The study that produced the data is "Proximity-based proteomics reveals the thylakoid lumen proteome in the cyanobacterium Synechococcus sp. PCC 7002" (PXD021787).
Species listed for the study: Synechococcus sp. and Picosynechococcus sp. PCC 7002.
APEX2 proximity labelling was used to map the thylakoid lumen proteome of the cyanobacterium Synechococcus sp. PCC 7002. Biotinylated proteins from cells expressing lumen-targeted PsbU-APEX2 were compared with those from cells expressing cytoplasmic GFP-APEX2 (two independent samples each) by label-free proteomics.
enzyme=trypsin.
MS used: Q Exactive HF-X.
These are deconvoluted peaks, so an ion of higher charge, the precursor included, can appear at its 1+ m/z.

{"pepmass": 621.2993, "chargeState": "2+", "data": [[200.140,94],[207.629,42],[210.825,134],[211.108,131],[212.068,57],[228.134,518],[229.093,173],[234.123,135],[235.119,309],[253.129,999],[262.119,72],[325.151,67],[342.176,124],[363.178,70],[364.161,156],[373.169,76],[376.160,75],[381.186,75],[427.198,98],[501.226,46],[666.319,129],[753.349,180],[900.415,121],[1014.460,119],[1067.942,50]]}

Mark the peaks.
253.129 = y2 +PH, 381.186 = y3 +Q, 666.319 = y6 +GEV, 753.349 = y7 +S, 900.415 = y8 +F, 1014.460 = y9 +N, 228.134 = b2 +IN, 342.176 = b3 +N, 235.119 = y2-18, 363.178 = y3-18, 364.161 = y3-17, 211.108 = b2-17, 325.151 = b3-17, 200.140 = a2, 229.093 = internal-NN, 234.123 = internal-NF-28, 262.119 = internal-NF, 373.169 = internal-SGEV, 376.160 = internal-NNF

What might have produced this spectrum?
INNFSGEVQPH
Confidence: confident

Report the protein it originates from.
Phycocyanobilin lyase CpcT (cpcT, B1XI94, Picosynechococcus sp.), residues 189 to 199.

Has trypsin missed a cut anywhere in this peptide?
No, none.

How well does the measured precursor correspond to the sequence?
By calculation the m/z is 621.2991, which means an error of +0.3 ppm.